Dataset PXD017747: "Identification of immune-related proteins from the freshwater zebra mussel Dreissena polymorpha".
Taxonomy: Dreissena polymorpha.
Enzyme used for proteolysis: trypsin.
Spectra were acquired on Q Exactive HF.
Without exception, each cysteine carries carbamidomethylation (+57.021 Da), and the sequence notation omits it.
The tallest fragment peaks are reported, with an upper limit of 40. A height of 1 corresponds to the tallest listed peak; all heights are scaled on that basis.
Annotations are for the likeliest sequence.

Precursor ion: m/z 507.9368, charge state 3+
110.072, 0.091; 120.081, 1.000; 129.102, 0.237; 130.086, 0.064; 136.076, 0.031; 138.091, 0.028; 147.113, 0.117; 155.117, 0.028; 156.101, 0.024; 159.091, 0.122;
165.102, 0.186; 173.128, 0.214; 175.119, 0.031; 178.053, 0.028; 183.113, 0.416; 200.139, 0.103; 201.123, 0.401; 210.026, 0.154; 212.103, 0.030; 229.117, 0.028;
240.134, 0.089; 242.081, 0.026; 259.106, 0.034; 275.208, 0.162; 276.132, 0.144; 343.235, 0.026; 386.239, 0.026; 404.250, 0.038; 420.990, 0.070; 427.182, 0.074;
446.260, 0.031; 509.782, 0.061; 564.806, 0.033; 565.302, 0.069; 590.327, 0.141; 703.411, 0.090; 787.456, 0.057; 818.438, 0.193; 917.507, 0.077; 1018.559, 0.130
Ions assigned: immonium F at 120.081, a(2) at 201.123, y(1)-H2O at 129.102, y(6) at 818.438, y(2) at 275.208, FQ internal at 276.132, y(4) at 590.327, y(8) at 1018.559, immonium W at 159.091, y(1) at 147.113, y(5) at 703.411, y(7) at 917.507, y(9)-NH3(2+) at 565.302, y(1)-NH3 at 130.086, y(8)(2+) at 509.782, y(3) at 404.250, y(9)-H2O(2+) at 564.806, b(2) at 229.117, y(3)-H2O at 386.239
Call: EVFQTVDLWEKK, probability 0.99
Formula: C71H108N16O21
Calculated mass: 1520.7875 Da
Precursor mass error: +0.7 ppm
Explained intensity: 64%
Backbone bonds with an ion: 9 of 11
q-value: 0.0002
Protein: Calponin-homology (CH) domain-containing protein (DPMN_044802, A0A9D4HZ24)
Position in protein: 88-99
Residues whose order the peaks leave open: E1-V2, F3-Q4